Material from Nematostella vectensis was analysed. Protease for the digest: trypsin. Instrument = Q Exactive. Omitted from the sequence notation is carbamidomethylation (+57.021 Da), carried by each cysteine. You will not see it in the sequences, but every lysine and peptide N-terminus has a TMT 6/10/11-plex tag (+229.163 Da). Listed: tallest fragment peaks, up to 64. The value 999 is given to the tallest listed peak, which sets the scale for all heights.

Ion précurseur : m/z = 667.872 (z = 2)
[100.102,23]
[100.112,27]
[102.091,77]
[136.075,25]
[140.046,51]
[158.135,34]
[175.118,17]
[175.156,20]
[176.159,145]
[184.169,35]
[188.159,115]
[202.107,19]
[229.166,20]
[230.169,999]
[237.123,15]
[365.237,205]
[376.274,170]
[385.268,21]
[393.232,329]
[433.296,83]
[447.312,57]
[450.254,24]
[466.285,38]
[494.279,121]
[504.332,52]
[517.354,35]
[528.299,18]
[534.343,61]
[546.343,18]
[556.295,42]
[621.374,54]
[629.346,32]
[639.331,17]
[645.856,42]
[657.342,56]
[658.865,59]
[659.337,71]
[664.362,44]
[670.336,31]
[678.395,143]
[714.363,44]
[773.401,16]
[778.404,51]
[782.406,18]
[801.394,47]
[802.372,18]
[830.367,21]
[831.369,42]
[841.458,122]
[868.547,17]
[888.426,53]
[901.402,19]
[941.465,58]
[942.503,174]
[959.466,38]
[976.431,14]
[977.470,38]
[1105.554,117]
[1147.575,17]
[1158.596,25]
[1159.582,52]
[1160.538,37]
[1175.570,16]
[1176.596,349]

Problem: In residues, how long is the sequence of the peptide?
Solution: A total of 8 residues.

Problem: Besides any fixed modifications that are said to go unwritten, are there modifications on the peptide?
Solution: No, none to report.

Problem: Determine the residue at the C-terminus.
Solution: Lysine, i.e. K.

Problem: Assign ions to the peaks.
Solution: 230.169: whole tag, 393.232: b1, 365.237: a1, 942.503: y7, 376.274: y1, 678.395: y5, 841.458: y6, 494.279: b2, 534.343: y3, 658.865: p-H2O^2, 447.312: y2, 657.342: b3, 621.374: y4, 888.426: b6, 801.394: b5, 714.363: b4, 959.466: b7, 466.285: a2, 629.346: a3, 136.075: imm(Y), 639.331: b3-H2O, 773.401: a5

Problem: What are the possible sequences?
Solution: YTYGSSAK (secure, 99%)